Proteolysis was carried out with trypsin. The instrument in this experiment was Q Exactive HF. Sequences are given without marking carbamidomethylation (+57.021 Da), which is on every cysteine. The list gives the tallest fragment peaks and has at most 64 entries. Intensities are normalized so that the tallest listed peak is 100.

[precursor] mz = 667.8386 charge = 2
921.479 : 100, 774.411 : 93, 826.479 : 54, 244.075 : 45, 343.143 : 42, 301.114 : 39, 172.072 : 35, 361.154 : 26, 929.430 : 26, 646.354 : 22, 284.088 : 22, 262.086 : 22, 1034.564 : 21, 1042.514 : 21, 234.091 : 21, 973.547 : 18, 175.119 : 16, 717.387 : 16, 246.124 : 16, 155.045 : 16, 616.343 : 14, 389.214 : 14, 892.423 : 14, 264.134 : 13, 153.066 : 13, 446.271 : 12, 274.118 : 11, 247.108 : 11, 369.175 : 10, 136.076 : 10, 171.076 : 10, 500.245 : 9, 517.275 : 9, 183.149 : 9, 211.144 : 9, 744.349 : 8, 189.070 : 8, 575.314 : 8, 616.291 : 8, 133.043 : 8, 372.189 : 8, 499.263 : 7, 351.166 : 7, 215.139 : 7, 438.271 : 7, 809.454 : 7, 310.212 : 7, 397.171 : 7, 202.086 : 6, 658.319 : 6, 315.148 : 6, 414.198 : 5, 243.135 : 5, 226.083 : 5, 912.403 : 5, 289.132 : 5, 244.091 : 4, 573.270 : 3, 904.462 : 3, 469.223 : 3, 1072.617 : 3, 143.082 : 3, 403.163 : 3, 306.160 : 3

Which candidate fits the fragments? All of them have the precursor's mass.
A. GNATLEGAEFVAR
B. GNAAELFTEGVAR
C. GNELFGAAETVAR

C: GNELFGAAETVAR. In terms of matched b and y ions, the counts are 2 for A, 2 for B and 11 for C.

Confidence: very high, 99%
Explained peaks:
ion	m/z
int AA	143.08
b2-NH3	155.05
b2	172.07
y1	175.12
int EL-CO	215.14
int NE-H2O	226.08
int EL	243.14
int NE	244.09
b3-NH3	284.09
b3	301.11
b4-NH3	397.17
b4	414.20
y4	446.27
y5	575.31
y6	646.35
y7	717.39
y8	774.41
y9	921.48
y10	1034.56